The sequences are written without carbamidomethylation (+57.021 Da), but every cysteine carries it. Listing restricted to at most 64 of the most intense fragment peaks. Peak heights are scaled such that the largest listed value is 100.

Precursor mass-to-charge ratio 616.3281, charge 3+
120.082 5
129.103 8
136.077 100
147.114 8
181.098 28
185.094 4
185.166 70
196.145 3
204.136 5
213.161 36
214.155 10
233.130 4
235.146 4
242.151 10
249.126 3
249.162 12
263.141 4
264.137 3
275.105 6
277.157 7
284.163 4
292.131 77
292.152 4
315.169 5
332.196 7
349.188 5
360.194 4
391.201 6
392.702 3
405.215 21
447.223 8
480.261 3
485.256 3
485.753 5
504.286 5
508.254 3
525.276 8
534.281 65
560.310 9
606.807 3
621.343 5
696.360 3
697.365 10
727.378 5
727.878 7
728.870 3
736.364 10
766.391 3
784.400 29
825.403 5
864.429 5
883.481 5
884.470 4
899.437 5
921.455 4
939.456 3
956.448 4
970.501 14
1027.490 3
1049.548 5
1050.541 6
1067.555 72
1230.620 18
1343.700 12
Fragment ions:
129.103 → y1-H2O
136.077 → Y immonium
147.114 → y1
185.094 → PS internal
185.166 → a2
204.136 → y2
213.161 → b2
214.155 → QI-CO internal
235.146 → VY-CO internal
242.151 → QI internal
249.162 → IY-CO internal
263.141 → VY internal
264.137 → YQ-CO internal
277.157 → IY internal
284.163 → PSV internal
292.131 → YQ internal
315.169 → y3-NH3
332.196 → y3
349.188 → y6++
391.201 → VYQ internal
392.702 → y7++
405.215 → YQI internal
447.223 → y4
485.753 → y9++
504.286 → b4
508.254 → PSVSH internal
525.276 → y10-H2O++
534.281 → y10++
560.310 → y5
606.807 → y11-H2O++
621.343 → PSVSHL internal
697.365 → y6
727.378 → y13-H2O++
727.878 → y13-NH3++
766.391 → y7-H2O
784.400 → y7
970.501 → y9
1049.548 → y10-H2O
1067.555 → y10
1230.620 → y11
1343.700 → y12
Best match: IVYQIYPSVSHLDQGK
Confidence: 99%
Not ruled out: none
Precursor mass error: -0.0 ppm | Share of listed intensity explained: 85% | Measured neutral mass: 1845.962 Da

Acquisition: Digested with trypsin. Measured on Orbitrap Exploris 480 (HCD).